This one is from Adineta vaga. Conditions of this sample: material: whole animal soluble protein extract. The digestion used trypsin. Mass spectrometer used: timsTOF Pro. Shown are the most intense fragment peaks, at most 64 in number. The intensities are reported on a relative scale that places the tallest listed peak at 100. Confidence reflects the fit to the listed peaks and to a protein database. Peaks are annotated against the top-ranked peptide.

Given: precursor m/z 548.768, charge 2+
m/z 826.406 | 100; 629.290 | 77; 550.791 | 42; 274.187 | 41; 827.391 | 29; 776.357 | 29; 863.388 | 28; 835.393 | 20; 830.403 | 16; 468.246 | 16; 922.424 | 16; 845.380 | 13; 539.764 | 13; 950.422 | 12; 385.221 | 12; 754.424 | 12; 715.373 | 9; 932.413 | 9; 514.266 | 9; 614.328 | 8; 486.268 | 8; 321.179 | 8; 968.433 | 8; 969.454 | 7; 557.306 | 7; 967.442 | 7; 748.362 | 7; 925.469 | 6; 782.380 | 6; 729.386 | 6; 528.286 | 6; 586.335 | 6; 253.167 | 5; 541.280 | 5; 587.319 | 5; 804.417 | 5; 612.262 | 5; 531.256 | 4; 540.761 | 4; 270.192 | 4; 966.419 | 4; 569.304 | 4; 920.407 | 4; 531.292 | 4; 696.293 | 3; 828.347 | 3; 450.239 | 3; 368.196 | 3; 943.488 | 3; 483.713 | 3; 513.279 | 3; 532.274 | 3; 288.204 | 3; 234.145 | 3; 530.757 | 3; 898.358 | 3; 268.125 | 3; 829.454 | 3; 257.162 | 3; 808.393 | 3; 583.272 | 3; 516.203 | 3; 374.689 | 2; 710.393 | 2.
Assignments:
234.145  y2
321.179  y3
468.246  y4
583.272  y5
270.192  b2
385.221  b3
514.266  b4
629.290  b5
776.357  b6
863.388  b7
950.422  b8
450.239  y4-H2O
966.419  y8-NH3
483.713  y8-NH3²⁺
253.167  b2-NH3
368.196  b3-NH3
612.262  b5-NH3
845.380  b7-H2O
932.413  b8-H2O
486.268  a4
748.362  a6
835.393  a7
922.424  a8
539.764  p-H2O²⁺
516.203  internal RDED
Top candidate: IRDEDFSSK
Match probability: 50%
Next best: LRDEDFSSK - 50%
Leucine and isoleucine cannot be told apart here.